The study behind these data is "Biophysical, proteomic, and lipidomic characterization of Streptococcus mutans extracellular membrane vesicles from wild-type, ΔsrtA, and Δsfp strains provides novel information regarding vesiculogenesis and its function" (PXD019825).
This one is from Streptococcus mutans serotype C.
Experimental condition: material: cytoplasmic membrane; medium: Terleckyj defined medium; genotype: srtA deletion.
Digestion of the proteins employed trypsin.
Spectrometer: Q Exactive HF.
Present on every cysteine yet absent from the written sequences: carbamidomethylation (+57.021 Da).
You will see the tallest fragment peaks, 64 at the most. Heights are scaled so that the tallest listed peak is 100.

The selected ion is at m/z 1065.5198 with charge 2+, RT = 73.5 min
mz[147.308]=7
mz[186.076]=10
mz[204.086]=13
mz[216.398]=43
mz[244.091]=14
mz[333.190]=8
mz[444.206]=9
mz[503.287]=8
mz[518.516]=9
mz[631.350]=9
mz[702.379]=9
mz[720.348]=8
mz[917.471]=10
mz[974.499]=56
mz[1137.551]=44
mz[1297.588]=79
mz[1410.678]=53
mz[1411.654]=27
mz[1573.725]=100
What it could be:
* LTDQVYLCYGGGTAGAGIASR | 99%
Calculated mass: 2129.0212 Da; Explained intensity: 79%; Cleavages seen: 10 of 20; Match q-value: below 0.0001; Protein: Malolactic enzyme (IGS65_008360, A0AAX1K1Q5); Order not fixed by the main ion series: L1-V5, G11-T13, G15-A16, G17-I18, A19-R21
Peaks accounted for: 244.091 int. DQ; 333.190 y3; 444.206 int. TDQV; 503.287 y5; 631.350 y7; 702.379 y8; 720.348 b6; 917.471 y11; 974.499 y12; 1137.551 y13; 1297.588 y14; 1410.678 y15; 1573.725 y16